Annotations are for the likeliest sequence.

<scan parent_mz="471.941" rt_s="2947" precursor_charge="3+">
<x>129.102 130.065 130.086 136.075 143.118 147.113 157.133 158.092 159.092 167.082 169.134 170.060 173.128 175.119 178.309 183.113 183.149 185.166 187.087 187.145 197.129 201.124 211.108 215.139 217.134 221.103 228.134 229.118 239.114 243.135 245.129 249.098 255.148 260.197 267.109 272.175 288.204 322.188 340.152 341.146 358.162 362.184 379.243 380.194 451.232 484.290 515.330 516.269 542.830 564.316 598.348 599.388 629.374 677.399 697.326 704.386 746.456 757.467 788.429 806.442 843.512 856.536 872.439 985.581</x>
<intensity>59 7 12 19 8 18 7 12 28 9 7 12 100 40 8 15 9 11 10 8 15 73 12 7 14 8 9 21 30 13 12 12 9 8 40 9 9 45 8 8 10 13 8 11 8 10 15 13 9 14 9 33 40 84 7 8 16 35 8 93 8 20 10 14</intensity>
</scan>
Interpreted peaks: 175.119 (y1 +R), 288.204 (y2 +I), 515.330 (y4 +LN), 629.374 (y5 +N), 757.467 (y6 +K), 856.536 (y7 +V), 985.581 (y8 +E), 542.830 (y9^2 +V), 201.124 (b2 +SL), 158.092 (y1-NH3), 484.290 (y8-H2O^2), 598.348 (y10-H2O^2), 183.113 (b2-H2O), 173.128 (a2), 340.152 (internal-EVE-H2O), 358.162 (internal-EVE)
Ranking:
* SLEVEVKNLNIR: high
Formula: C61H108N18O20; Monoisotopic mass: 1412.7987 Da; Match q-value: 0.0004; Observed mass: 1412.801 Da; Residues the ladder does not order: S1-L2, L9-N10
Likely also present: HELIEFR/2 at m/z 472.25, with 267.109 (b2), 322.188 (y2), 380.194 (b3), 451.232 (y3), 564.316 (y4), 677.399 (y5), 806.442 (y6)

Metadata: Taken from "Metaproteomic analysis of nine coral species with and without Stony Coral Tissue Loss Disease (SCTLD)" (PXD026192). Recorded for this sample: organism: Pseudodiploria strigosa; material: coral nubbin (tissue with skeleton). The sample was digested using trypsin. Acquired on Orbitrap Fusion Lumos.